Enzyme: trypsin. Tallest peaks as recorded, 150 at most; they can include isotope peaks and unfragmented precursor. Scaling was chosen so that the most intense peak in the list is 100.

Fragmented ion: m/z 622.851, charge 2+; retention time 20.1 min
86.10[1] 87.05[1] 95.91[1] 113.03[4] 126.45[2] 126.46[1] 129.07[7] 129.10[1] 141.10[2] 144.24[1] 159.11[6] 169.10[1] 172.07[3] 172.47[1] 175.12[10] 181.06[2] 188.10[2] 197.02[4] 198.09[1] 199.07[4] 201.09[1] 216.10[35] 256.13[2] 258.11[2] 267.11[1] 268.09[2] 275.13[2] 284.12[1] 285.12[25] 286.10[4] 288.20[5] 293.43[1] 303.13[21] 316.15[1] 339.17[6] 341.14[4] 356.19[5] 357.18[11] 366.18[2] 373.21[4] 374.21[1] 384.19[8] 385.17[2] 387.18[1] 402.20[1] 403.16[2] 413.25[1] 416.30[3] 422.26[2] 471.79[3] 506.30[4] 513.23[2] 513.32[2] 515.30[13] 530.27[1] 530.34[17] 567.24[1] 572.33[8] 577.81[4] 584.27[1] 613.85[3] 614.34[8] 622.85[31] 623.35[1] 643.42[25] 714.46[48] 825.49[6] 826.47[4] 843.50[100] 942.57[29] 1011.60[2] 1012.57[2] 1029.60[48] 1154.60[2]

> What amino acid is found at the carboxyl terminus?
That is arginine (R).

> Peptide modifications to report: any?
Modifications to report: none.

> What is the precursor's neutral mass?
1243.687 Da = 2 × (m/z − 1.00728).

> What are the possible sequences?
TNSVEAINKLR, probability 99%

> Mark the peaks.
843.50 y7; 714.46 y6; 1029.60 y9; 216.10 b2; 622.85 prec++; 942.57 y8; 285.12 b3-H2O; 643.42 y5; 303.13 b3; 530.34 y4; 515.30 y9++; 175.12 y1; 572.33 y10++; 614.34 prec-NH3++; 384.19 b4-H2O; 825.49 y7-H2O; 288.20 y2; 286.10 b3-NH3; 826.47 y7-NH3; 199.07 b2-NH3; 506.30 y9-H2O++; 613.85 prec-H2O++; 471.79 y8++; 416.30 y3; 1011.60 y9-H2O; 422.26 y7++; 188.10 a2; 1012.57 y9-NH3; 513.32 y4-NH3; 385.17 b4-NH3; 275.13 a3; 513.23 b5-H2O; 387.18 SVEA internal; 198.09 b2-H2O; 316.15 SVE internal; 402.20 b4; 86.10 imm. L/I; 374.21 a4; 413.25 y7-H2O++; 623.35 prec++ M+1; 584.27 b6-H2O; 201.09 EA internal; 87.05 imm. N

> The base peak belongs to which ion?
m/z 843.50 is labelled y7, which refers to the last 7 residues (EAINKLR), charge 1+.

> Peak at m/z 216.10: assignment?
What appears at m/z 216.10 is b2, namely the first 2 residues (TN), charge 1+.

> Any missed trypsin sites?
1, C-terminal to K9.

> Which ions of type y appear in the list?
y1, y2, y3, y4, y5, y6, y7, y8, y9 and y10.